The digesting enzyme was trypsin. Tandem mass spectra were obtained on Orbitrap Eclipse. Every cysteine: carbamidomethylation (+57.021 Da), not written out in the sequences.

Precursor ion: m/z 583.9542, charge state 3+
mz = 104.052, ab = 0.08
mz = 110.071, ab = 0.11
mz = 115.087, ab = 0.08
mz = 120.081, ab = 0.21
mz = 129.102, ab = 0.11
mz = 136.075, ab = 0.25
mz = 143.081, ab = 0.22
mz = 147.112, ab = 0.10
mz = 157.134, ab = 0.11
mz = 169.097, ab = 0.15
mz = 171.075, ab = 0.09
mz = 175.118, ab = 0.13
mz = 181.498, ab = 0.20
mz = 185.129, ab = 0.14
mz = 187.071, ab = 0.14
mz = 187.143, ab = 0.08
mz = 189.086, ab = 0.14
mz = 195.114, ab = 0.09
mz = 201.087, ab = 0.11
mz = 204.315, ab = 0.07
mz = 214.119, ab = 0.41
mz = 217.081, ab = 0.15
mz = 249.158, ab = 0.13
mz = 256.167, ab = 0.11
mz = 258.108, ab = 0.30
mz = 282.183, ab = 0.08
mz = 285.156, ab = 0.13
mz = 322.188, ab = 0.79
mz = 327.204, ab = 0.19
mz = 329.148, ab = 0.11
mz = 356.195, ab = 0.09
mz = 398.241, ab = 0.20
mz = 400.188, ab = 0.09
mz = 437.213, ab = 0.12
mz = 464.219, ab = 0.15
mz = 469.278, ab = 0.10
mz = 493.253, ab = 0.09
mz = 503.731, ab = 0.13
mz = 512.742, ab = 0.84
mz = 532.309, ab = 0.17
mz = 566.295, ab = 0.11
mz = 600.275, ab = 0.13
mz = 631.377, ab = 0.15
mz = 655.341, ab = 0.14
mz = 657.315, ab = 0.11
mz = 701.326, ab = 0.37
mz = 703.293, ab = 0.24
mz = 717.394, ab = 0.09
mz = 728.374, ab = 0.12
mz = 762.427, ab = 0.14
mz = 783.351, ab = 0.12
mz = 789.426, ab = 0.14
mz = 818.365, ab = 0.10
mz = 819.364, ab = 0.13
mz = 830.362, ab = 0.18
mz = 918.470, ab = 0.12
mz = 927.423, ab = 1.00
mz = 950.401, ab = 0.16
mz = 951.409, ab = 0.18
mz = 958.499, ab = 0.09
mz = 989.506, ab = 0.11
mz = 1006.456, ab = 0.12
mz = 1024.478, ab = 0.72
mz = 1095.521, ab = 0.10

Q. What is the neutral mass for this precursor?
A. (m/z − 1.00728) × 3 = 1748.841 Da.

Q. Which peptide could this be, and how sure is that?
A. AAALAAGEAPPETYDFR
Assignment confidence: 99%

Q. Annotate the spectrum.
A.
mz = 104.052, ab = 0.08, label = none
mz = 110.071, ab = 0.11, label = none
mz = 115.087, ab = 0.08, label = a(2)
mz = 120.081, ab = 0.21, label = imm. F
mz = 129.102, ab = 0.11, label = none
mz = 136.075, ab = 0.25, label = imm. Y
mz = 143.081, ab = 0.22, label = b(2)
mz = 147.112, ab = 0.10, label = none
mz = 157.134, ab = 0.11, label = internal-AL-CO
mz = 169.097, ab = 0.15, label = internal-AP
mz = 171.075, ab = 0.09, label = none
mz = 175.118, ab = 0.13, label = y(1)
mz = 181.498, ab = 0.20, label = none
mz = 185.129, ab = 0.14, label = internal-AL
mz = 187.071, ab = 0.14, label = internal-GE
mz = 187.143, ab = 0.08, label = none
mz = 189.086, ab = 0.14, label = none
mz = 195.114, ab = 0.09, label = internal-PP
mz = 201.087, ab = 0.11, label = internal-EA
mz = 204.315, ab = 0.07, label = none
mz = 214.119, ab = 0.41, label = b(3)
mz = 217.081, ab = 0.15, label = none
mz = 249.158, ab = 0.13, label = none
mz = 256.167, ab = 0.11, label = internal-AAL
mz = 258.108, ab = 0.30, label = internal-AGE
mz = 282.183, ab = 0.08, label = none
mz = 285.156, ab = 0.13, label = none
mz = 322.188, ab = 0.79, label = y(2)
mz = 327.204, ab = 0.19, label = b(4)
mz = 329.148, ab = 0.11, label = internal-AAGE
mz = 356.195, ab = 0.09, label = none
mz = 398.241, ab = 0.20, label = b(5)
mz = 400.188, ab = 0.09, label = none
mz = 437.213, ab = 0.12, label = y(3)
mz = 464.219, ab = 0.15, label = y(7)++
mz = 469.278, ab = 0.10, label = b(6)
mz = 493.253, ab = 0.09, label = none
mz = 503.731, ab = 0.13, label = y(8)-H2O++
mz = 512.742, ab = 0.84, label = y(8)++
mz = 532.309, ab = 0.17, label = none
mz = 566.295, ab = 0.11, label = none
mz = 600.275, ab = 0.13, label = y(4)
mz = 631.377, ab = 0.15, label = none
mz = 655.341, ab = 0.14, label = b(8)
mz = 657.315, ab = 0.11, label = none
mz = 701.326, ab = 0.37, label = y(5)
mz = 703.293, ab = 0.24, label = internal-PPETYD
mz = 717.394, ab = 0.09, label = none
mz = 728.374, ab = 0.12, label = none
mz = 762.427, ab = 0.14, label = none
mz = 783.351, ab = 0.12, label = none
mz = 789.426, ab = 0.14, label = none
mz = 818.365, ab = 0.10, label = none
mz = 819.364, ab = 0.13, label = none
mz = 830.362, ab = 0.18, label = y(6)
mz = 918.470, ab = 0.12, label = none
mz = 927.423, ab = 1.00, label = y(7)
mz = 950.401, ab = 0.16, label = none
mz = 951.409, ab = 0.18, label = none
mz = 958.499, ab = 0.09, label = none
mz = 989.506, ab = 0.11, label = none
mz = 1006.456, ab = 0.12, label = y(8)-H2O
mz = 1024.478, ab = 0.72, label = y(8)
mz = 1095.521, ab = 0.10, label = y(9)
Looks chimeric with: FRIPSSTEAMVITNGK, charge 3, m/z 584.31; its peaks: 147.11 is y(1); 532.31 is y(5); 631.38 is y(6); 789.43 is b(7); 918.47 is b(8); 989.51 is b(9)